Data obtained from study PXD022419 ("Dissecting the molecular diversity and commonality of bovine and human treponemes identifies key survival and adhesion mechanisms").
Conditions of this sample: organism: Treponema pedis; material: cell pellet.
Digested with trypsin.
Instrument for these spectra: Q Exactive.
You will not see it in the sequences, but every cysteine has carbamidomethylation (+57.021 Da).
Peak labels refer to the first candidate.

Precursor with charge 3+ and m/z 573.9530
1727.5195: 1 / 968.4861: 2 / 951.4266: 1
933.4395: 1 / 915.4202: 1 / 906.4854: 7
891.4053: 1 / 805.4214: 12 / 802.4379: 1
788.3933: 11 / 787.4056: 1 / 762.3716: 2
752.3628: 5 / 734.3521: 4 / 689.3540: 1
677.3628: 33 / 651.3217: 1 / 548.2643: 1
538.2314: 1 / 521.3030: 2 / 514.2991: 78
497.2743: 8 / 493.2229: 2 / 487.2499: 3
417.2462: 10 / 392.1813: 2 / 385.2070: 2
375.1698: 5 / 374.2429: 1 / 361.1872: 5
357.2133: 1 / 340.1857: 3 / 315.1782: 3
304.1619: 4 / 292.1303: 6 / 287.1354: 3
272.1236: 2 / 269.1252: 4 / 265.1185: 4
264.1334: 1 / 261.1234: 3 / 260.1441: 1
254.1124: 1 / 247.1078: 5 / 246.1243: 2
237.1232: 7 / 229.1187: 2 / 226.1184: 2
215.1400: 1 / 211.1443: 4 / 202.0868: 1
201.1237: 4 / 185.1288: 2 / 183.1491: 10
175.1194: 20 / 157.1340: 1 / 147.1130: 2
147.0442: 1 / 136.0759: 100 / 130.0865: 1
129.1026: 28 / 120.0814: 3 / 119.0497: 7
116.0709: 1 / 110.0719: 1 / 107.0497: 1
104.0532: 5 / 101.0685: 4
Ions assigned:
104.0532  imm(M)
136.0759  imm(Y)
175.1194  y1
183.1491  PI-CO internal
201.1237  DL-CO internal
211.1443  PI internal
229.1187  DL internal
237.1232  YT-CO internal
247.1078  YT-H2O internal
260.1441  b2
261.1234  YP internal
264.1334  YQ-CO internal
265.1185  YT internal
287.1354  y2-NH3
292.1303  YQ internal
304.1619  y2
340.1857  PIE internal
357.2133  KDL internal
375.1698  b3
392.1813  DLY internal
417.2462  y3
497.2743  y4-NH3
514.2991  y4
651.3217  b5
677.3628  y5
734.3521  b6-H2O
752.3628  b6
787.4056  y6-H2O
788.3933  y6-NH3
805.4214  y6
968.4861  y7
Best hit: MKDLYTYQYPIER, secure
Elemental formula: C79H118N18O23S; Calculated monoisotopic mass: 1718.8338 Da; Mass error: +2.0 ppm; Intensity explained: 78%; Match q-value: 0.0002; Precursor neutral mass: 1718.837 Da